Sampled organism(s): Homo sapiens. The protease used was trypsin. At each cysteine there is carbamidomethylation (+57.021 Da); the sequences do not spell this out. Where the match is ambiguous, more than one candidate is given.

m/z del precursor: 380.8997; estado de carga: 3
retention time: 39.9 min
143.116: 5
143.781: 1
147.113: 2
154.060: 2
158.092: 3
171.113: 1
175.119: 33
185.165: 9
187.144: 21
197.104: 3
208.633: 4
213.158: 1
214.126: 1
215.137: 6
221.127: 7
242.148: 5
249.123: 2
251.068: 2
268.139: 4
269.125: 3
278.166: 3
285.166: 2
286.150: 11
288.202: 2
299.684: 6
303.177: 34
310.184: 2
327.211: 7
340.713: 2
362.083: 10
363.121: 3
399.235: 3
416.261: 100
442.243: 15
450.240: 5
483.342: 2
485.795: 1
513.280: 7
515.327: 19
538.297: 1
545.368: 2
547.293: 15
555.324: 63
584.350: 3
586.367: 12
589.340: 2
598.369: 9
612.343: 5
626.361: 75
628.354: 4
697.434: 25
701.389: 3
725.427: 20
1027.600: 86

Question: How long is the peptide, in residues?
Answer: Residues: 10.

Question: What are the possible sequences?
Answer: LGRLDAVLQR
Assignment confidence: 0.99

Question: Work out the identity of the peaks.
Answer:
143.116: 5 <a2>
143.781: 1 <?>
147.113: 2 <?>
154.060: 2 <?>
158.092: 3 <y1-17>
171.113: 1 <b2>
175.119: 33 <y1>
185.165: 9 <internal VL-28>
187.144: 21 <?>
197.104: 3 <?>
208.633: 4 <y3^2>
213.158: 1 <internal VL>
214.126: 1 <?>
215.137: 6 <?>
221.127: 7 <?>
242.148: 5 <internal LQ>
249.123: 2 <?>
251.068: 2 <?>
268.139: 4 <?>
269.125: 3 <?>
278.166: 3 <b5^2>
285.166: 2 <y2-18>
286.150: 11 <y2-17>
288.202: 2 <?>
299.684: 6 <?>
303.177: 34 <y2>
310.184: 2 <b3-17>
327.211: 7 <b3>
340.713: 2 <?>
362.083: 10 <?>
363.121: 3 <?>
399.235: 3 <y3-17>
416.261: 100 <y3>
442.243: 15 <internal GRLD>
450.240: 5 <?>
483.342: 2 <?>
485.795: 1 <y8^2>
513.280: 7 <?>
515.327: 19 <y4>
538.297: 1 <b5-17>
545.368: 2 <?>
547.293: 15 <?>
555.324: 63 <b5>
584.350: 3 <?>
586.367: 12 <y5>
589.340: 2 <?>
598.369: 9 <a6>
612.343: 5 <?>
626.361: 75 <b6>
628.354: 4 <?>
697.434: 25 <a7>
701.389: 3 <y6>
725.427: 20 <b7>
1027.600: 86 <y9>

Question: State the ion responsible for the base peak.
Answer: The ion observed at m/z 416.261 is y3. It represents the last 3 residues (LQR), charge 1+.

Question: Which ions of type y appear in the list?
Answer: y1, y2, y3, y4, y5, y6, y8 and y9.

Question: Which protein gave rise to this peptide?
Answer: Protein PML (PML, P29590), residues 316 to 325.

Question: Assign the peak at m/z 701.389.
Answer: At m/z 701.389 the ion is y6, which denotes the last 6 residues (DAVLQR), charge 1+.